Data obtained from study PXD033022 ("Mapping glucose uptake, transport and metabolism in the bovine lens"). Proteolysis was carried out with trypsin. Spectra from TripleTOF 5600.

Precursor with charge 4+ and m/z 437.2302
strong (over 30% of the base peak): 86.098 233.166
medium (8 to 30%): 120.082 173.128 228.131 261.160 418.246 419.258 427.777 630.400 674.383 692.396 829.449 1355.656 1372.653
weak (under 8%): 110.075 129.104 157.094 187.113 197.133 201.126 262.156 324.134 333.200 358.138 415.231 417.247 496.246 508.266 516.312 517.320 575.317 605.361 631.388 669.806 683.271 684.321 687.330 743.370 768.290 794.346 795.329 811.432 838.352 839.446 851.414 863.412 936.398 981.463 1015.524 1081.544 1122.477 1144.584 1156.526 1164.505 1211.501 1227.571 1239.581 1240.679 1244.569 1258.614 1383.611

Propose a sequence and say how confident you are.
IFINNEWHSSVSGKK 0.99

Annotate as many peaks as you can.
86.098: imm(L/I); 233.166: a2; 120.082: imm(F); 829.449: y8; 674.383: y7-H2O; 419.258: y4; 1372.653: y12; 692.396: y7; 261.160: b2; 1355.656: y12-NH3; 605.361: y6; 1015.524: y9; 1258.614: y11; 743.370: y13^2; 508.266: y9^2; 415.231: y8^2; 1144.584: y10; 201.126: y4-H2O^2; 811.432: y8-H2O

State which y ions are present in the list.
y4, y6, y7, y8, y9, y10, y11, y12 and y13.

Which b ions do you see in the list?
b2.